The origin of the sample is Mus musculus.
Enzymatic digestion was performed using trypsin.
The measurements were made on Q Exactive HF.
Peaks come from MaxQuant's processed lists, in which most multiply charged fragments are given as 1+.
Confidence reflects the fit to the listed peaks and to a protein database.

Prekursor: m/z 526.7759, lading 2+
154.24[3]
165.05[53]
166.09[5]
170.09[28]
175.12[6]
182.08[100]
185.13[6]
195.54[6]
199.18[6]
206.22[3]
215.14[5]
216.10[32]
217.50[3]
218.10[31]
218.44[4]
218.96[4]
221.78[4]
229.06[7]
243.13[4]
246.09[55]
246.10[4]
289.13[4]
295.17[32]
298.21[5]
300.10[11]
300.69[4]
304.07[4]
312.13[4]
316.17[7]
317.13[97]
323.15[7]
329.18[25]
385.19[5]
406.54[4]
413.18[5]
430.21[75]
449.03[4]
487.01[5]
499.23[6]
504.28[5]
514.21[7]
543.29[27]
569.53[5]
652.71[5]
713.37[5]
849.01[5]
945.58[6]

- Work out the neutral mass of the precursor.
  Subtract 1.00728 from the m/z and multiply the result by 2: 1051.537 Da.

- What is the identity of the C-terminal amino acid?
  It is tyrosine (Y).

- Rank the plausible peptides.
  NMALLSQLY
Certainty: 0.99

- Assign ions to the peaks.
  182.08 [y1] | 317.13 [b3] | 430.21 [b4] | 246.09 [b2] | 216.10 [internal SQ] | 295.17 [y2] | 218.10 [a2] | 543.29 [b5] | 329.18 [internal LSQ] | 300.10 [b3-NH3] | 316.17 [internal MAL] | 229.06 [b2-NH3] | 185.13 [internal AL] | 413.18 [b4-NH3] | 298.21 [internal ALL] | 289.13 [a3]

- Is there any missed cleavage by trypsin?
  Zero.

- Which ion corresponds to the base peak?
  m/z: 182.08 | Ion: y1 | Description: the last residue (Y), charge 1+

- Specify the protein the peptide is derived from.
  ELAV-like protein 1 (Elavl1, P70372), residues 192 to 200.

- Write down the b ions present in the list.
  b2, b3, b4 and b5.